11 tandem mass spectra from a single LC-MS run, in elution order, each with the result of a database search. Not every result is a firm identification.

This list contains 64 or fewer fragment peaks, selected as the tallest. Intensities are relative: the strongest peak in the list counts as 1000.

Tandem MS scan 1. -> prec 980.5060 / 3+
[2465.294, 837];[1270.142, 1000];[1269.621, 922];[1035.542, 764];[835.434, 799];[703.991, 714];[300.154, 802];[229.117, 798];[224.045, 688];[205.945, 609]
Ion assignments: 229.12 [b_2], 300.15 [b_3], 835.43 [y_7], 1035.54 [y_9]
Top hit: DIATPGKPHKELSSDAGAQSIADLDFVR picked at isotope +1, 0.50 / DIATPGKPHKELSSDAGAQ(+0.98)SIADLDFVR, 0.10 / none of these, 0.40
Deamidation and a 13C precursor both add about 1 Da.

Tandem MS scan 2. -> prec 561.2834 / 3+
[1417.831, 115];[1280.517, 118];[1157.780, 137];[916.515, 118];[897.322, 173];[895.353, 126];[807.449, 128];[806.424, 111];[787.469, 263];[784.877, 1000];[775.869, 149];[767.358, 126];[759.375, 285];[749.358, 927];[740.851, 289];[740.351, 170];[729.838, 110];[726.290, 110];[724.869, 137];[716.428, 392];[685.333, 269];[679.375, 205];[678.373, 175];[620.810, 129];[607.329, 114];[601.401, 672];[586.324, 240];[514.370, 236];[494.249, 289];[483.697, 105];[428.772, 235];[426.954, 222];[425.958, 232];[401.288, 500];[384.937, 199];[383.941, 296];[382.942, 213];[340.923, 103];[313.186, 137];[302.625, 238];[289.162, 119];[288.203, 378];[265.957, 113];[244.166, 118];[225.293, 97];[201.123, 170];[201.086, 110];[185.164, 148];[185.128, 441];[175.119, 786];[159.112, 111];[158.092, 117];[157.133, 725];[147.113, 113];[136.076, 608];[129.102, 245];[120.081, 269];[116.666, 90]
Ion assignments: 157.13 [a_2], 158.09 [y_1-NH3], 175.12 [y_1], 185.13 [b_2], 201.12 [SL internal], 288.20 [y_2], 313.19 [b_3], 401.29 [y_3], 514.37 [y_4], 601.40 [y_5], 620.81 [y_11++], 685.33 [y_12++], 716.43 [y_6], 740.35 [y_13-H2O++], 740.85 [y_13-NH3++], 749.36 [y_13++], 775.87 [y_14-H2O++], 784.88 [y_14++], 787.47 [y_7]
Top hit: LAQENTSEADSLLLR + a sodium ion in place of a proton (+21.982 Da) (site open), 0.90

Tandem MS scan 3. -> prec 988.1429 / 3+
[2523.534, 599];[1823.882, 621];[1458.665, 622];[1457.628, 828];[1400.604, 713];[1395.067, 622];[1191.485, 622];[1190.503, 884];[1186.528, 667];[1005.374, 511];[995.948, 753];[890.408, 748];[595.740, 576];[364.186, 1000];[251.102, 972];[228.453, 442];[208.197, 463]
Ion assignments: 251.10 [b_2], 364.19 [b_3], 595.74 [y_11++], 995.95 [y_19++], 1190.50 [y_11], 1400.60 [y_13], 1457.63 [y_14]
Top hit: SYLLLHDQPDLAHGPLPSASADNDEER picked at isotope +2, 0.60 / none of these, 0.40

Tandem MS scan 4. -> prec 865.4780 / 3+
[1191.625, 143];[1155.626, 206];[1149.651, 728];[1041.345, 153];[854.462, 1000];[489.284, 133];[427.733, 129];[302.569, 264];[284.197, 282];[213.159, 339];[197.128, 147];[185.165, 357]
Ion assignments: 185.17 [a_2], 197.13 [PV internal], 213.16 [b_2], 284.20 [b_3], 427.73 [y_7++], 854.46 [y_7], 1149.65 [y_10]
Top hit: LVAMTETGDVKQGLPVVPQGHLFR picked at isotope +2, 0.60 / none of these, 0.40

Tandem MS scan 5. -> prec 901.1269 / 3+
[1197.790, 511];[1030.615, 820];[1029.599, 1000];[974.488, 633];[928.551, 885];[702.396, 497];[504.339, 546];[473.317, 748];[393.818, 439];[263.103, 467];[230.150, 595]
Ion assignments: 230.15 [TK internal], 263.10 [b_2], 473.32 [y_4], 702.40 [y_6], 928.55 [y_8], 1029.60 [y_9]
Top hit: FDVTKC(+57.02)PFSSNGDTITLLNDKGLR picked at isotope +3, 0.55 / none of these, 0.45

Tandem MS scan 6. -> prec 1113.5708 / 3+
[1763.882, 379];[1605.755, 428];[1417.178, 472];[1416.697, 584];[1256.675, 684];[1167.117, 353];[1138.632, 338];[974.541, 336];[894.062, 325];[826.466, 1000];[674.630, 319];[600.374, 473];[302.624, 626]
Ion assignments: 600.37 [y_5], 826.47 [y_7], 974.54 [b_9], 1256.68 [y_11], 1605.76 [y_14], 1763.88 [y_16]
Top hit: YTLKPGQSVLC(+57.02)NLVSASM(+15.99)DPVSFPEPEKVK picked at isotope +2, 0.45 / YTLKPGQSVLC(+57.02)N(+0.98)LVSASM(+15.99)DPVSFPEPEKVK picked at isotope +1, 0.15 / none of these, 0.40
Deamidation and a 13C precursor both add about 1 Da.

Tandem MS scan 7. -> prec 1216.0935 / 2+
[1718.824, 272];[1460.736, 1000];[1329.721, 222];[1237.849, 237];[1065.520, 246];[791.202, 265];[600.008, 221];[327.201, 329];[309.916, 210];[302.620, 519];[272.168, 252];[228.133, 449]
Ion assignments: 228.13 [b_2], 272.17 [y_2], 327.20 [b_3], 1065.52 [y_9], 1460.74 [y_13], 1718.82 [y_15]
Top hit: NIVWAQEEPLNAGAWSYTQPR picked at isotope +1, 0.85 / none of these, 0.15

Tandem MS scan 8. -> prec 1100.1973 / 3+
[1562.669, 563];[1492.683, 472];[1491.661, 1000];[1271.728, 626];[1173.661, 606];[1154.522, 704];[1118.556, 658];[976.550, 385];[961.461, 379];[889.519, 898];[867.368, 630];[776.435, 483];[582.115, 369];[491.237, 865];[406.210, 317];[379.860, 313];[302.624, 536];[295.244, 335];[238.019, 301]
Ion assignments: 491.24 [y_4], 776.44 [b_7], 867.37 [y_7], 889.52 [b_8], 1154.52 [y_10], 1491.66 [y_13], 1562.67 [y_14]
Top hit: IGINLHQIPVNC(+57.02)PFMASSYSSLNFDGQMR picked at isotope +2, 0.85 / none of these, 0.15

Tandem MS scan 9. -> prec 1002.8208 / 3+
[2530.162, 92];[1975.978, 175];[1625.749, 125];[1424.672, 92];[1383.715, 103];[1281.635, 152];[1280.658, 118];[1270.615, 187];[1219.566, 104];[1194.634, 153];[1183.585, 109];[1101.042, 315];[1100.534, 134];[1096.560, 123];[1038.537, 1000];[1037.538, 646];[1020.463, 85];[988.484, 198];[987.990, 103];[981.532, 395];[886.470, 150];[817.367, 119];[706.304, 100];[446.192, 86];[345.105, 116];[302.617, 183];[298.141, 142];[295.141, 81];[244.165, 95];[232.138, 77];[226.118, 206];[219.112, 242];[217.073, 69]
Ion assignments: 219.11 [b_2], 298.14 [Q(+0.98)PA internal], 706.30 [b_7], 981.53 [y_9], 987.99 [y_18++], 988.48 [y_18++ 13C], 1096.56 [y_10], 1101.04 [y_20++], 1183.59 [y_11], 1270.62 [y_12], 1383.72 [y_13]
Top hit: AFLSDDGVPQ(+0.98)PAEFFLSSDPSAIVEHTK picked at isotope +1, 0.55 / AFLSDDGVPQPAEFFLSSDPSAIVEHTK picked at isotope +2, 0.35
Deamidation and a 13C precursor both add about 1 Da.

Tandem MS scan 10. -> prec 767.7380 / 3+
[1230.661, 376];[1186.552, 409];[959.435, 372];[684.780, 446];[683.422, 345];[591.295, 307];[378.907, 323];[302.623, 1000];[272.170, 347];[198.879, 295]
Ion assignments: 272.17 [y_2], 683.42 [b_7], 959.44 [y_8], 1186.55 [y_10]
Top hit: QGALISLAM(+15.99)VLVQQNEAMNPR picked at isotope +2, 0.60 / none of these, 0.40

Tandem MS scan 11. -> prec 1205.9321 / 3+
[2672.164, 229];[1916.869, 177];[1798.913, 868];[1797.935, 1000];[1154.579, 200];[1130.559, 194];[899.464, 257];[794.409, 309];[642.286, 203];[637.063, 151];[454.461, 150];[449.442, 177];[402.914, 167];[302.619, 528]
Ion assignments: 794.41 [y_8], 899.46 [y_18++], 1154.58 [y_11], 1797.94 [y_18]
Top hit: EHAM(+15.99)AAVMN(+0.98)GLAAYGTVIPAGGTFLNFVSYAAGAVR picked at isotope +1, 0.45 / EHAMAAVM(+15.99)NGLAAYGTVIPAGGTFLNFVSYAAGAVR picked at isotope +2, 0.05 / EHAM(+15.99)AAVMNGLAAYGTVIPAGGTFLNFVSYAAGAVR picked at isotope +2, 0.05 / none of these, 0.45

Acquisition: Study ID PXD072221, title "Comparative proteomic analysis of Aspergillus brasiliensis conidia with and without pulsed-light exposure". organism=Aspergillus brasiliensis CBS 101740. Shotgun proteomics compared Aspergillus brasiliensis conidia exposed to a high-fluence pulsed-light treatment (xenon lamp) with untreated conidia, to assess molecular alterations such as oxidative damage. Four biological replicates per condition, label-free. Enzymatic digestion was performed using trypsin. Mass spectrometer: Q Exactive HF.